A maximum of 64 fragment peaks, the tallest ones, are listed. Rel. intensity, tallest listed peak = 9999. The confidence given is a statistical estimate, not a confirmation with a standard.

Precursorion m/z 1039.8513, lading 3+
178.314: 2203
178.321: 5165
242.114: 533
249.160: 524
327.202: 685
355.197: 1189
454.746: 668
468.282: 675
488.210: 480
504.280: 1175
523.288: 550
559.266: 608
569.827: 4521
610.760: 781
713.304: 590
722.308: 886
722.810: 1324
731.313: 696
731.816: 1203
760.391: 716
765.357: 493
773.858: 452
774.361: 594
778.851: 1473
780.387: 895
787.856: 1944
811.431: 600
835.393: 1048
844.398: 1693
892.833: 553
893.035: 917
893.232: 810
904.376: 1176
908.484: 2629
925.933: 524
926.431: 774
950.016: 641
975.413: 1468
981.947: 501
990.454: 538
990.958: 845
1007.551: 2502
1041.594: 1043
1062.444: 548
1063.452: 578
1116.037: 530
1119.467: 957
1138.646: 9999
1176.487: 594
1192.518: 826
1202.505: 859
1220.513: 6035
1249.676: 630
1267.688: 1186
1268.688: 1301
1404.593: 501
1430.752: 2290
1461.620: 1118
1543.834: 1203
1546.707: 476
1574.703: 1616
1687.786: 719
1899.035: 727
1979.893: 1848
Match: C(+57.02)RELGC(+57.02)GAASGTPSGILYEPPAEKEQKVL (prob. 90%)
Modifications: carbamidomethylation on C1 and carbamidomethylation on C6
Molecular formula: C133H217N37O45S2
Calculated mass: 3116.5271 Da
Precursor mass error: +1.6 ppm
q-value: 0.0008
From protein: CD5 antigen-like (CD5L, O43866)
Location: 62-90
Taxon: Homo sapiens
Measured neutral mass: 3116.532 Da
Order not fixed by the main ion series: C1-L4, G5-A8, P13-S14, P21-L29
Explained peaks:
178.314: 2203 "?"
178.321: 5165 "?"
242.114: 533 "internal PSG"
249.160: 524 "?"
327.202: 685 "?"
355.197: 1189 "internal PSGI"
454.746: 668 "?"
468.282: 675 "internal PSGIL"
488.210: 480 "b9^2"
504.280: 1175 "?"
523.288: 550 "internal PPAEK"
559.266: 608 "b4"
569.827: 4521 "y10^2"
610.760: 781 "b12^2"
713.304: 590 "?"
722.308: 886 "b15-H2O^2"
722.810: 1324 "b15-H2O^2 iso1"
731.313: 696 "b15^2"
731.816: 1203 "b15^2 iso1"
760.391: 716 "?"
765.357: 493 "?"
773.858: 452 "?"
774.361: 594 "?"
778.851: 1473 "b16-H2O^2"
780.387: 895 "?"
787.856: 1944 "b16^2"
811.431: 600 "?"
835.393: 1048 "b17-H2O^2"
844.398: 1693 "b17^2"
892.833: 553 "?"
893.035: 917 "?"
893.232: 810 "?"
904.376: 1176 "b8"
908.484: 2629 "?"
925.933: 524 "b18^2"
926.431: 774 "b18^2 iso1"
950.016: 641 "?"
975.413: 1468 "b9"
981.947: 501 "b19-NH3^2"
990.454: 538 "b19^2"
990.958: 845 "b19^2 iso1"
1007.551: 2502 "?"
1041.594: 1043 "y9"
1062.444: 548 "b10"
1063.452: 578 "b10 iso1"
1116.037: 530 "?"
1119.467: 957 "b11"
1138.646: 9999 "y10"
1176.487: 594 "?"
1192.518: 826 "a12"
1202.505: 859 "b12-H2O"
1220.513: 6035 "b12"
1249.676: 630 "y11-H2O"
1267.688: 1186 "y11"
1268.688: 1301 "y11 iso1"
1404.593: 501 "b14"
1430.752: 2290 "y12"
1461.620: 1118 "b15"
1543.834: 1203 "y13"
1546.707: 476 "a16"
1574.703: 1616 "b16"
1687.786: 719 "b17"
1899.035: 727 "?"
1979.893: 1848 "b19"

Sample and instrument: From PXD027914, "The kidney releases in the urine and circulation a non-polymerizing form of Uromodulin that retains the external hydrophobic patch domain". Taxon: Homo sapiens. Sample details: method: Orbitrap Fusion Lumos, chymotrypsin digest, EThcD. Protease used: chymotrypsin. The fragments were produced by HCD.